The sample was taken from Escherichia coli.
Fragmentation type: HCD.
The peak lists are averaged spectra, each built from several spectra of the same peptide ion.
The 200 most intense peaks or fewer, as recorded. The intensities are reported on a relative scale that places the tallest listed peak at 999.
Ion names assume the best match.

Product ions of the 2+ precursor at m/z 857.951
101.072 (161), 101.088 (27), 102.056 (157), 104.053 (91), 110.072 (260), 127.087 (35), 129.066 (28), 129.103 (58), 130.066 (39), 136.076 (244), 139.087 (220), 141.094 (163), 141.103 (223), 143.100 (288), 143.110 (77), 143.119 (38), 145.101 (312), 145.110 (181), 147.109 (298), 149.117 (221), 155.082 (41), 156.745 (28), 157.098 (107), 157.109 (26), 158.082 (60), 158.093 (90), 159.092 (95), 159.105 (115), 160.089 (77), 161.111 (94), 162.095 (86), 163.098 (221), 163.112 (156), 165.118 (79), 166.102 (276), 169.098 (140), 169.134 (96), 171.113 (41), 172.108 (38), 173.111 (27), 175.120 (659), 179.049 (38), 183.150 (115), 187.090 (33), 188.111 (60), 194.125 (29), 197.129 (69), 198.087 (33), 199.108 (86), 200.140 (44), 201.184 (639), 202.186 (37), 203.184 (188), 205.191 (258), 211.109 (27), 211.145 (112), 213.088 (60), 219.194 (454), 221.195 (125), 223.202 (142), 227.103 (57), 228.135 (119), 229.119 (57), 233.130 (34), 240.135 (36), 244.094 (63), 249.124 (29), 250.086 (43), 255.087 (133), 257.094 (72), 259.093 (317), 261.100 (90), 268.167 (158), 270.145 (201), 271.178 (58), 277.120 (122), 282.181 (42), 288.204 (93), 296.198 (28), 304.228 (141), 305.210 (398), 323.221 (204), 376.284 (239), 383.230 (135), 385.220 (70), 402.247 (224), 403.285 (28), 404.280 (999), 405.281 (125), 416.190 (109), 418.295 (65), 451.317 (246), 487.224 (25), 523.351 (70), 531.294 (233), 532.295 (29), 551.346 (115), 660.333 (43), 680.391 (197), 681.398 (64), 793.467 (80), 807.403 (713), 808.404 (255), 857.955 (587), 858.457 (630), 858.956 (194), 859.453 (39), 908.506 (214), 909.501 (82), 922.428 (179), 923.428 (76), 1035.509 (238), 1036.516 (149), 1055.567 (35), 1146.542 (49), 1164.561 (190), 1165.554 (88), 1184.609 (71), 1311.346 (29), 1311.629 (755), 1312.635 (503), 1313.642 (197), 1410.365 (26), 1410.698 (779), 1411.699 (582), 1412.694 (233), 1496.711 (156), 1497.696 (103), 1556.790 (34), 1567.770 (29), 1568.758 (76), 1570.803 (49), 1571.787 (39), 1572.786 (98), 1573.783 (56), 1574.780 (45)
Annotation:
ion	m/z
y1	175.120
y2	288.204
y3	402.247
y4	531.294
y5	660.333
y6	807.403
y7	922.428
y8	1035.509
y9	1164.561
y10	1311.629
b1	404.280
b2	551.346
b3	680.391
b4	793.467
b5	908.506
b6	1055.567
b7	1184.609
y1-H2O	157.109
y1-NH3	158.093
y2-NH3	271.178
y3-NH3	385.220
y9-H2O	1146.542
b9-NH3	1410.698
a1	376.284
a2	523.351
parent(2+)	857.955
imm. E	102.056
intact tag	305.210
b1 isotope	405.281
y4 isotope	532.295
b3 isotope	681.398
y6 isotope	808.404
parent(2+) isotope	858.457
parent(2+) 2nd isotope	858.956
parent(2+) 3rd isotope	859.453
b5 isotope	909.501
y7 isotope	923.428
y8 isotope	1036.516
y9 isotope	1165.554
y10 isotope	1312.635
y10 2nd isotope	1313.642
b9-NH3 isotope	1411.699
b9-NH3 2nd isotope	1412.694
Shortlist:
1. (itraq8)-VFELDFEENLR | near certain
PTMs: an iTRAQ 8-plex tag on the N-terminus | Theoretical neutral mass: 1713.8881 Da | Bonds covered: 10 of 10 | Species: Escherichia coli